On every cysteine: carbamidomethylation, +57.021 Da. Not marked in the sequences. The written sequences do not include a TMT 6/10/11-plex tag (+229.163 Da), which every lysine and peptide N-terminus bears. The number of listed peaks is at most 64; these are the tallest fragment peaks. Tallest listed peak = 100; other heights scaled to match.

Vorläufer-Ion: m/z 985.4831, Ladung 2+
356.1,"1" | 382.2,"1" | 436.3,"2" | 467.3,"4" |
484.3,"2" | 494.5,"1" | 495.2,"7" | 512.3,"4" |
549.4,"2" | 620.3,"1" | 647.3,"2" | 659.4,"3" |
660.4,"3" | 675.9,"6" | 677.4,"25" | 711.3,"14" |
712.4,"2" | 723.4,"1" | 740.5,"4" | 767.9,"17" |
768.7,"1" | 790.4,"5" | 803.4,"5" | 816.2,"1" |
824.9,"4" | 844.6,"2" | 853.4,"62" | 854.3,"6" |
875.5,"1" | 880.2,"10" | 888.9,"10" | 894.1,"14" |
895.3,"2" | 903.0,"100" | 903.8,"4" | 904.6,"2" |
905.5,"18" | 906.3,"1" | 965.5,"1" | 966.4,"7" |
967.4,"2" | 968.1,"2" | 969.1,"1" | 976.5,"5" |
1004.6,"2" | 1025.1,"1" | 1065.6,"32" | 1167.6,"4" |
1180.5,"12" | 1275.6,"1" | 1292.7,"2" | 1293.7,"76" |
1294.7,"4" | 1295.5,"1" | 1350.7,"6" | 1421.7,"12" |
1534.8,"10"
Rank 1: EEADEYVDIGALNGVF
ID confidence: almost certain, 99%
Other contenders: none
Modified residues: only the fixed ones; Formula: C85[13C]4H133N18[15N]O31; Calculated monoisotopic mass: 1968.9519 Da; Bond coverage: 8 of 15; Protein: ATP-citrate synthase (Acly, P16638); Taxon: Rattus norvegicus; Neutral mass: 1968.952 Da; Residues whose order the peaks leave open: E1-E5, N13-F16
Annotation:
356.1,"1" (unassigned) | 382.2,"1" (unassigned) | 436.3,"2" (y4) | 467.3,"4" (unassigned) |
484.3,"2" (unassigned) | 494.5,"1" (unassigned) | 495.2,"7" (unassigned) | 512.3,"4" (unassigned) |
549.4,"2" (y5) | 620.3,"1" (y6) | 647.3,"2" (unassigned) | 659.4,"3" (y7-H2O) |
660.4,"3" (y7-NH3) | 675.9,"6" (unassigned) | 677.4,"25" (y7) | 711.3,"14" (unassigned) |
712.4,"2" (unassigned) | 723.4,"1" (unassigned) | 740.5,"4" (unassigned) | 767.9,"17" (unassigned) |
768.7,"1" (unassigned) | 790.4,"5" (y8) | 803.4,"5" (b5) | 816.2,"1" (unassigned) |
824.9,"4" (unassigned) | 844.6,"2" (unassigned) | 853.4,"62" (unassigned) | 854.3,"6" (unassigned) |
875.5,"1" (unassigned) | 880.2,"10" (unassigned) | 888.9,"10" (unassigned) | 894.1,"14" (unassigned) |
895.3,"2" (unassigned) | 903.0,"100" (unassigned) | 903.8,"4" (unassigned) | 904.6,"2" (unassigned) |
905.5,"18" (y9) | 906.3,"1" (y9 iso1) | 965.5,"1" (unassigned) | 966.4,"7" (b6) |
967.4,"2" (b6 iso1) | 968.1,"2" (unassigned) | 969.1,"1" (unassigned) | 976.5,"5" (precursor-H2O^2) |
1004.6,"2" (y10) | 1025.1,"1" (unassigned) | 1065.6,"32" (b7) | 1167.6,"4" (y11) |
1180.5,"12" (b8) | 1275.6,"1" (b9-H2O) | 1292.7,"2" (unassigned) | 1293.7,"76" (b9) |
1294.7,"4" (b9 iso1) | 1295.5,"1" (unassigned) | 1350.7,"6" (b10) | 1421.7,"12" (b11) |
1534.8,"10" (b12)

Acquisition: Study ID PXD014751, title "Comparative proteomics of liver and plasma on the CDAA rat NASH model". Sampled organism(s): Rattus norvegicus. Rats were fed a choline-deficient L-amino acid-defined (CDAA) diet with cholesterol to induce NASH or a choline-supplemented (CSAA) control diet, and liver and plasma were profiled by TMT proteomics at 12 weeks to find fibrosis-predictive plasma biomarkers. Healthy and diseased animals were distributed equally across TMT plexes, and the results were integrated with liver RNA-Seq and histology. The sample: strain: Han Wistar (RjHan:WI); time: 12 weeks on diet; diet: CDAA and CSAA animals mixed in one TMT plex. Proteolysis: trypsin. MS/MS on Orbitrap Fusion Lumos, fragmentation by CID. The fragment scans are low resolution (about ±0.5 m/z).